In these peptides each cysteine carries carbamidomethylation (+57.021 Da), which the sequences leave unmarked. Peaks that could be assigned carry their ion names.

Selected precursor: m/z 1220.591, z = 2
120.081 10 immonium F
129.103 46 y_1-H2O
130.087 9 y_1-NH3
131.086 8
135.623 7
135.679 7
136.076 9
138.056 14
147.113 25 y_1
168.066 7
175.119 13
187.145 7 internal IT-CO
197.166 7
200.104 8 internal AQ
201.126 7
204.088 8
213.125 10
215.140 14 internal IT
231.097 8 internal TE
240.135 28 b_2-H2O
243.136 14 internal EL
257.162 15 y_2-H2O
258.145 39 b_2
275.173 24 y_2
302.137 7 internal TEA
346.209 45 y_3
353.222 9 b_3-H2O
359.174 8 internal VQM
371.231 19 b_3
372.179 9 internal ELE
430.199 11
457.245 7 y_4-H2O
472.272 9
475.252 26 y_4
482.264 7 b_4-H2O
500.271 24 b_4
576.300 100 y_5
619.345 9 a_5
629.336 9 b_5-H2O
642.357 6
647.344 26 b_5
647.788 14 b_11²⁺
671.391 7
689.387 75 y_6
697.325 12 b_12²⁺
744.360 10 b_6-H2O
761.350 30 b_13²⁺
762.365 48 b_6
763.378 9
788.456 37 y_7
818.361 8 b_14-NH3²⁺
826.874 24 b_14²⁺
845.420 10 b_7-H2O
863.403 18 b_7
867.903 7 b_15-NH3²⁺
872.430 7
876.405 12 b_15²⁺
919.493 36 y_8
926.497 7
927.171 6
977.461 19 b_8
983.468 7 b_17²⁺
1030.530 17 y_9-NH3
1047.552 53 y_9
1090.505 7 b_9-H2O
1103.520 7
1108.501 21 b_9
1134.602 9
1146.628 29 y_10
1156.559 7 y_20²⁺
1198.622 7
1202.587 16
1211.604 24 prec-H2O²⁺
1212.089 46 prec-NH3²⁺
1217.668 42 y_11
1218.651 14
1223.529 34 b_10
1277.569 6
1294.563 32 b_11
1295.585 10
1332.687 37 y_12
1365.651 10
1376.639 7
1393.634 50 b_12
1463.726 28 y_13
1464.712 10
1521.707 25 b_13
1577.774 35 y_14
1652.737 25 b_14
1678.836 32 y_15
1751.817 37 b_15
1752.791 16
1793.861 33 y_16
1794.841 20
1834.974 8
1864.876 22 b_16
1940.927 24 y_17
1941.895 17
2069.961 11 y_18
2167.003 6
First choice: KELEFDTNMDAVQMVITEAQK (very high)
Calculated mass: 2439.1662 Da
Intensity explained: 83%
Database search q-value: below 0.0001
Organism: Homo sapiens
Neutral mass: 2439.167 Da

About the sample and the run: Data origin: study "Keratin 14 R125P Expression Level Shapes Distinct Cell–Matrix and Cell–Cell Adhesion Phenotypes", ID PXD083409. organism=Homo sapiens. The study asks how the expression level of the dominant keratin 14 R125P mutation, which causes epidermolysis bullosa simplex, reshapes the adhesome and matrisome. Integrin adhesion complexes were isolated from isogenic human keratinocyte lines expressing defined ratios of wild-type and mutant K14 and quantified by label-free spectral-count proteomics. Sample conditions: material: integrin adhesion complexes from keratinocytes; time: 72 h culture; extract: DTBP-crosslinked integrin adhesion complex isolation, in-gel trypsin digestion. The proteins were cleaved with trypsin. The mass spectrometer used for acquisition was Q Exactive HF.